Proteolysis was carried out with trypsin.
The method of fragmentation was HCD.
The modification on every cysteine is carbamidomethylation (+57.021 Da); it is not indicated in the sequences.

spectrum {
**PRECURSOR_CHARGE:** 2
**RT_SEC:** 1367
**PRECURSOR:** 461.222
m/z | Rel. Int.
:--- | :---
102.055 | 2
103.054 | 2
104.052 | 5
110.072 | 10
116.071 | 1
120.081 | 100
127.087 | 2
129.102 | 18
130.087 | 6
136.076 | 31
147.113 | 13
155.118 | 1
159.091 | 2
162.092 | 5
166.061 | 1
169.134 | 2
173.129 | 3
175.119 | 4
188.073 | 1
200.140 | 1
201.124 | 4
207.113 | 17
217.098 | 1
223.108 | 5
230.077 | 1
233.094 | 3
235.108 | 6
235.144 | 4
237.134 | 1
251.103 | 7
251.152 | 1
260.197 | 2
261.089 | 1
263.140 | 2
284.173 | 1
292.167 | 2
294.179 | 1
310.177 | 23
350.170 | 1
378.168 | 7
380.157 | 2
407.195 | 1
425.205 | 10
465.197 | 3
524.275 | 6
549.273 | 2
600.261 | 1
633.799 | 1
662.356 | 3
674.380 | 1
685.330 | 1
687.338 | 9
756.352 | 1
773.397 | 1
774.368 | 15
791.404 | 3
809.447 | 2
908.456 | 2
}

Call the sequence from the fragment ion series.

Precursor m/z 461.222, charge 2+, neutral mass 920.429 Da.

The y ladder begins at 19.018 (water plus a proton) and is read from the C-terminus:
y1 147.113: +128.095 = K
y2 310.177: +163.064 = Y
y3 425.205: +115.028 = D
y4 524.275: +99.070 = V
y5 687.338: +163.063 = Y
y6 774.368: +87.030 = S
Remainder from the last y ion to MH+: 147.07 = F

The peptide in the match is FSYVDYK, at 920.428 Da by calculation.

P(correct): 99%
Annotation:
mz,ion
120.081,Imm-F
129.102,y1-H2O
130.087,y1-NH3
136.076,Imm-Y
147.113,y1
207.113,a2
217.098,b2-H2O
223.108,int SY-CO
233.094,int SY-H2O
235.108,b2
235.144,int YV-CO
251.103,int SY
263.140,int YV
292.167,y2-H2O
310.177,y2
350.170,int SYV
378.168,int YVD
380.157,b3-H2O
407.195,y3-H2O
425.205,y3
465.197,int SYVD
524.275,y4
687.338,y5
756.352,y6-H2O
774.368,y6